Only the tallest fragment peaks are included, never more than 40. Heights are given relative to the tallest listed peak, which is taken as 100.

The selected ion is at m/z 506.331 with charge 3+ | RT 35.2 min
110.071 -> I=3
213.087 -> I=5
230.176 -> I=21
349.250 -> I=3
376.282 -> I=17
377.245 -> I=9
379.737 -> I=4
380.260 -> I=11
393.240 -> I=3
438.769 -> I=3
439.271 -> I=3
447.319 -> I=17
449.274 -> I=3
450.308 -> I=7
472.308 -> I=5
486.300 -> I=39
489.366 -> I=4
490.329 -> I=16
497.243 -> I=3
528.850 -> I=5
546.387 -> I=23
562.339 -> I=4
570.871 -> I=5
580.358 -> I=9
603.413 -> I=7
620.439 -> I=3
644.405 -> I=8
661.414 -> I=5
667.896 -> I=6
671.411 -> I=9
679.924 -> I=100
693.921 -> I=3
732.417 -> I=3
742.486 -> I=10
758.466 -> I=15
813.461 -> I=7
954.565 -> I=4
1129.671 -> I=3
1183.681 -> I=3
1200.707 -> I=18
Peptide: (+229.16)-FLLRPDVAK(+229.16) 99%
PTMs: a TMT 6/10/11-plex tag on the N-terminus and a TMT 6/10/11-plex tag on K9
Protein: Spermidine/putrescine-binding periplasmic protein (potD, P0AFK9)
Position in protein: 277-285
Organism: Escherichia coli
Observed mass: 1515.971 Da
Termini: one end was not made by the enzyme
Matched peaks: 349.25: a1 | 376.28: y1 | 377.25: b1 | 379.74: y5++ | 380.26: b4++ | 447.32: y2 | 449.27: y6-NH3++ | 472.31: b2-H2O | 486.30: b6++ | 490.33: b2 | 546.39: y3 | 570.87: y8++ | 603.41: b3 | 661.41: y4 | 742.49: b4-NH3 | 758.47: y5 | 954.57: b6-NH3

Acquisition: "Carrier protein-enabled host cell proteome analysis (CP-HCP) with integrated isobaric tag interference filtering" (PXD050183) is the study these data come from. The origin of the sample is Escherichia coli. The sample: strain: DH5-alpha; material: cell lysate digest; medium: LB broth. The digest was prepared with trypsin. Precursors were fragmented using HCD; instrument: Orbitrap Fusion.